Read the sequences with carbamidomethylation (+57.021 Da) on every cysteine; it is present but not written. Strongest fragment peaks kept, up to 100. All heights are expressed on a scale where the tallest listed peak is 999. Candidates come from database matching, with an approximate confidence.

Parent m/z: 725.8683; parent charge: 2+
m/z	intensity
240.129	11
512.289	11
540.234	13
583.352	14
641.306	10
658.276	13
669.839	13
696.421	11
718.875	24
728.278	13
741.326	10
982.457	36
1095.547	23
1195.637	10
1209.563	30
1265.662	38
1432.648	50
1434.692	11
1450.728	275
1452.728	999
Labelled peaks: 1265.662 y11+, 982.457 y8+, 1095.547 y9+, 741.326 y6+
Call: GQVALLQDHENAR
Reliability: 0.90
Modified residues: none
Molecular formula: C60H99N21O21
Explained intensity: 7%
Cleavages seen: 4 of 12
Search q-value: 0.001
Source protein: Mitochondrial carrier (PDIGIT_LOCUS3099, A0A9W4XRH3)
Taxon: Periconia digitata
Observed mass: 1449.722 Da

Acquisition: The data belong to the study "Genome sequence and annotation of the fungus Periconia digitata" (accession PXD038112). This sample is of Periconia digitata origin. Protease: trypsin. Measurements were performed with timsTOF Pro as the instrument.